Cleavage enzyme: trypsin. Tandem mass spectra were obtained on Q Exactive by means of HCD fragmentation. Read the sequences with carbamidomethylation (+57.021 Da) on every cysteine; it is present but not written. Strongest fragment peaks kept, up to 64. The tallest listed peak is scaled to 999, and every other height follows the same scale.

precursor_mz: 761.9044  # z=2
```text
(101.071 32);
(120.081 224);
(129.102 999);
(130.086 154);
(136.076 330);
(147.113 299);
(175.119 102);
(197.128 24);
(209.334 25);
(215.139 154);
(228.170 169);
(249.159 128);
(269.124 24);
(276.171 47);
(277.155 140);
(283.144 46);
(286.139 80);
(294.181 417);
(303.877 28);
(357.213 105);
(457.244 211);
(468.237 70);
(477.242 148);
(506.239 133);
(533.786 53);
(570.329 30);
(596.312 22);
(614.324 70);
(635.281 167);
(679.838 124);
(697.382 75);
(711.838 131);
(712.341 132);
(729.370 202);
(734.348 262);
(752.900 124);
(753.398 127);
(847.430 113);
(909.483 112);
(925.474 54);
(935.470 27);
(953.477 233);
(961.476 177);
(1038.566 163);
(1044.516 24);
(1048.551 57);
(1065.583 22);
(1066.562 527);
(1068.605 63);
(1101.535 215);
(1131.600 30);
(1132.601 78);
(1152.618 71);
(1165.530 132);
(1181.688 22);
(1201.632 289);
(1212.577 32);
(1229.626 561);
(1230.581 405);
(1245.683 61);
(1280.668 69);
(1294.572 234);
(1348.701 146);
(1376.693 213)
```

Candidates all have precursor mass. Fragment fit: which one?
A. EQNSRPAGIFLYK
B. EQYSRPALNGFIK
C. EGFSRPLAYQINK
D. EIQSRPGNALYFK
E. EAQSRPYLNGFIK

Answer: D
Number of matched b and y ions: 7 for A, 3 for B, 3 for C, 16 for D and 3 for E.

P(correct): 99%
Fragment annotation:
y(1)-H2O+ 129.102
b(11)+ 1229.626
b(10)+ 1066.562
y(2)+ 294.181
imm(Y) 136.076
y(1)+ 147.113
a(11)+ 1201.632
b(9)+ 953.477
imm(F) 120.081
b(12)+ 1376.693
y(3)+ 457.244
a(10)+ 1038.566
y(1)-NH3+ 130.086
a(2)+ 215.139
b(9)++ 477.242
a(12)+ 1348.701
y(2)-NH3+ 277.155
p-NH3++ 753.398
p-H2O++ 752.900
y(8)+ 909.483
y(12)++ 697.382
y(10)+ 1152.618
b(9)-H2O++ 468.237
b(5)+ 614.324
y(11)+ 1280.668
b(10)-H2O+ 1048.551
b(10)++ 533.786
y(2)-H2O+ 276.171
imm(Q) 101.071
y(4)+ 570.329
b(9)-H2O+ 935.470
PGN internal 269.124
y(9)+ 1065.583
b(5)-H2O+ 596.312